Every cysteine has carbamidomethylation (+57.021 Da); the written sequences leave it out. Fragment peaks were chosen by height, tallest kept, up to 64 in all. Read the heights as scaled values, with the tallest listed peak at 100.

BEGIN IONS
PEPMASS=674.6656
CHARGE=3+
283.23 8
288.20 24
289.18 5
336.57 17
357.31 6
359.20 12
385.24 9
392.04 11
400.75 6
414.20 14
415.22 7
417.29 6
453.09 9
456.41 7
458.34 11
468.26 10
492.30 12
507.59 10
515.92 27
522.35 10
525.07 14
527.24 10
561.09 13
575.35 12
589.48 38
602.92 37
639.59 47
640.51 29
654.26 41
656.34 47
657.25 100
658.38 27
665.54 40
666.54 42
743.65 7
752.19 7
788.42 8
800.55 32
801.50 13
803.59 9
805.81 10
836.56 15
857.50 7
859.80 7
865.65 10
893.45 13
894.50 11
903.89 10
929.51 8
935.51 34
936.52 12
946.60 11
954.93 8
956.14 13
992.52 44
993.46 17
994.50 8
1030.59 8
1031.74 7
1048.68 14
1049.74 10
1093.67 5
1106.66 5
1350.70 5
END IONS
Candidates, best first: {"[Formyl]-FESQYPIVTEQPSAEIR": 0.85, "FES[Formyl]QYPIVTEQPSAEIR": 0.05}
The fragments leave the site open.
Precursor error: +0.4 ppm
Organism: Saccharomyces cerevisiae
Measured neutral mass: 2020.975 Da
Order taken from the database: F1-E2, Y5-I7, S13-A14, I16-R17
Annotated peaks (best match): y_2 at 288.20; y_3 at 417.29; y_5 at 575.35; y_7 at 800.55; y_7^2 at 400.75; y_8 at 929.51; y_9 at 1030.59; y_9^2 at 515.92; y_13^2 at 752.19; y_15^2 at 859.80; b_3 at 392.04; b_7 at 893.45; b_8 at 992.52; b_9 at 1093.67; b_11 at 1350.70; b_14^2 at 803.59; y_8-H2O^2 at 456.41; b_10-H2O^2 at 602.92; a_4 at 492.30; y_7 13C at 801.50; b_8 13C at 993.46

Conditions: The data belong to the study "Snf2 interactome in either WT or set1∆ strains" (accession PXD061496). Sample species: Saccharomyces cerevisiae. Conditions of this sample: material: Snf2-GFP affinity purification; extract: GFP nanobody pull-down, in-gel trypsin digest. Digestion of the proteins employed trypsin. Data acquired on Orbitrap Fusion. The fragment scans are low resolution (about ±0.5 m/z).